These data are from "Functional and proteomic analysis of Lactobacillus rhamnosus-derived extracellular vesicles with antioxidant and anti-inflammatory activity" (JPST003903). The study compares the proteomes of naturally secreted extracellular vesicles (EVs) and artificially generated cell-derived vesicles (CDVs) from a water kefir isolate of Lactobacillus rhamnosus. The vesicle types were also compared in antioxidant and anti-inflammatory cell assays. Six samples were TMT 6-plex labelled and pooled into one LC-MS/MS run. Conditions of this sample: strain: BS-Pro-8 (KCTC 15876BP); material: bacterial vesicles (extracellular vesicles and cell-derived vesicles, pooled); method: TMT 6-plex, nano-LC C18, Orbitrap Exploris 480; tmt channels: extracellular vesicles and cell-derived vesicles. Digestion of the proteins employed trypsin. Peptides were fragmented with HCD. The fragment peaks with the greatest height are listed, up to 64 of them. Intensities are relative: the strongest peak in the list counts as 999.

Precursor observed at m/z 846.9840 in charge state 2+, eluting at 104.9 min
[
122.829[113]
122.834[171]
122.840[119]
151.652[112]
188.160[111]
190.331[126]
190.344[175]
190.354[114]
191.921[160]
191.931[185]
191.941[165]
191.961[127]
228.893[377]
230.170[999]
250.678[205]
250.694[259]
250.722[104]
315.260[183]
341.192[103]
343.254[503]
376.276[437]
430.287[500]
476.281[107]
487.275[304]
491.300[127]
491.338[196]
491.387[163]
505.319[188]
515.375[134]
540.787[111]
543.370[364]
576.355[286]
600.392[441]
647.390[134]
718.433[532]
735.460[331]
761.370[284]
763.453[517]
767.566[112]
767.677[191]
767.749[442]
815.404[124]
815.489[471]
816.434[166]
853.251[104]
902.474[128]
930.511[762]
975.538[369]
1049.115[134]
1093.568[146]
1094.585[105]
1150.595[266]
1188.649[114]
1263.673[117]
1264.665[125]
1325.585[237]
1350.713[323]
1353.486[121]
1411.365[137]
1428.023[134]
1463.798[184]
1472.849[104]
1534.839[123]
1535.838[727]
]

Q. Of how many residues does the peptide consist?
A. Residue count: 12.

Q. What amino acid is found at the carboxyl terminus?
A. Lysine (K).

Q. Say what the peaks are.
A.
376.276	y1
505.319	y2
576.355	y3
647.390	y4
718.433	y5
930.511	y7
1093.568	y8
1150.595	y9
1263.673	y10
1350.713	y11
343.254	b1
430.287	b2
543.370	b3
600.392	b4
763.453	b5
975.538	b7
1188.649	b10
816.434	y6-NH3
315.260	a1
515.375	a3
735.460	a5
230.170	whole tag

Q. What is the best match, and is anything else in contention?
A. [+229.1629]-LSLGYPDAAAEK[+229.1629], 0.99

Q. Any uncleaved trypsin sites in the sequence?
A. None were missed.

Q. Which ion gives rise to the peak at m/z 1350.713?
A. m/z 1350.713 is assigned as y11, that is, the last 11 residues (SLGYPDAAAEK), charge 1+.

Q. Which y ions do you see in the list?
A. y1, y2, y3, y4, y5, y7, y8, y9, y10 and y11.